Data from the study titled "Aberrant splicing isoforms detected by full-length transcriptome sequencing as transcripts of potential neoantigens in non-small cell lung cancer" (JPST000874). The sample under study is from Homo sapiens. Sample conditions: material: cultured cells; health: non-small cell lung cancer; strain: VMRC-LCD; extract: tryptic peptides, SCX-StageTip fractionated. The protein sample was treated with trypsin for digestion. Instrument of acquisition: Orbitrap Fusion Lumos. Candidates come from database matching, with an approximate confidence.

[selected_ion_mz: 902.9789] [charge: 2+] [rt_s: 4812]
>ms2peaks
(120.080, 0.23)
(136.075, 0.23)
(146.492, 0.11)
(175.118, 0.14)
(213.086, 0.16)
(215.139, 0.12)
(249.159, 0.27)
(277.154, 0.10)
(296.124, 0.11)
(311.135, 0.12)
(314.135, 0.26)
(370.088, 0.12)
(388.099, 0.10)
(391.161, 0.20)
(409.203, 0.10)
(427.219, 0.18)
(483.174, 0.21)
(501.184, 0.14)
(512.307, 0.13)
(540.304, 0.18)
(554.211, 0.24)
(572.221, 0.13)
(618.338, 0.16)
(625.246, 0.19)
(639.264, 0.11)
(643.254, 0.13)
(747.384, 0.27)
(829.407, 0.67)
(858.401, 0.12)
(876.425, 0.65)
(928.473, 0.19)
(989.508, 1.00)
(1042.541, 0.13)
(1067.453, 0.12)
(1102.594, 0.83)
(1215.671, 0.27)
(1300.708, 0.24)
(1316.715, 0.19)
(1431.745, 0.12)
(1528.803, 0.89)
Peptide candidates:
  YLPDTLLLEEC[Carbamidomethyl]GLLR [firm]
Modifications: carbamidomethylation on C11
Calculated monoisotopic mass: 1803.9441 Da
Mass error: -0.5 ppm
Intensity explained: 63%
Bond coverage: 10 of 14
Observed mass: 1803.943 Da
Stretches of unproven order: Y1-L2, C11-L14
Peak annotations:
- 136.08: immonium Y
- 175.12: y1
- 213.09: internal-PD
- 215.14: internal-TL
- 249.16: a2
- 277.15: b2
- 296.12: internal-PDT-H2O
- 314.14: internal-PDT
- 427.22: internal-LPDT
- 540.30: internal-PDTLL
- 618.34: y5
- 747.38: y6
- 858.40: y7-H2O
- 876.43: y7
- 989.51: y8
- 1102.59: y9
- 1215.67: y10
- 1316.72: y11
- 1431.75: y12
- 1528.80: y13